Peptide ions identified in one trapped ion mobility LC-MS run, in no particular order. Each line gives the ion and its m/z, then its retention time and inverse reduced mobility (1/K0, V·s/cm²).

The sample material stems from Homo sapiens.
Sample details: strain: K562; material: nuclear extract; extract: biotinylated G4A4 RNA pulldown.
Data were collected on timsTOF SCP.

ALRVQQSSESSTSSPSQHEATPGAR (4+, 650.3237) RT 10.5 min; 1/K0 = 0.921
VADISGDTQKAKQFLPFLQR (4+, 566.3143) RT 31.7 min; 1/K0 = 0.810
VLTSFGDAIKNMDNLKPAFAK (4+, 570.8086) RT 34.0 min; 1/K0 = 0.879
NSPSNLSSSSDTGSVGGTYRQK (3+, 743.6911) RT 13.3 min; 1/K0 = 0.964
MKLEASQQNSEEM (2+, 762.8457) RT 17.1 min; 1/K0 = 0.994
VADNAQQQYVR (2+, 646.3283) RT 12.7 min; 1/K0 = 0.906
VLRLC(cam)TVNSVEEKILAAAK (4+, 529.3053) RT 32.6 min; 1/K0 = 0.822
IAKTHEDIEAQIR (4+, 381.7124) RT 13.4 min; 1/K0 = 0.715
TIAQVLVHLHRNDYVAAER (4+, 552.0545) RT 25.0 min; 1/K0 = 0.824
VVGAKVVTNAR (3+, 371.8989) RT 10.1 min; 1/K0 = 0.751
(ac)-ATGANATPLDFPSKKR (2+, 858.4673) RT 19.6 min; 1/K0 = 1.055
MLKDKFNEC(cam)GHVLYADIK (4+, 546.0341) RT 22.0 min; 1/K0 = 0.894
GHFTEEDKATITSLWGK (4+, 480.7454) RT 25.5 min; 1/K0 = 0.773
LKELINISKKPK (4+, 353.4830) RT 13.3 min; 1/K0 = 0.677
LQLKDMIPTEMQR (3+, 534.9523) RT 30.5 min; 1/K0 = 0.775
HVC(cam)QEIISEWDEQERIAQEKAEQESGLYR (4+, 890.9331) RT 32.2 min; 1/K0 = 1.052
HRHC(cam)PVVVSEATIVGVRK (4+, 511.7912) RT 15.0 min; 1/K0 = 0.827
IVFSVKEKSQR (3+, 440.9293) RT 12.8 min; 1/K0 = 0.740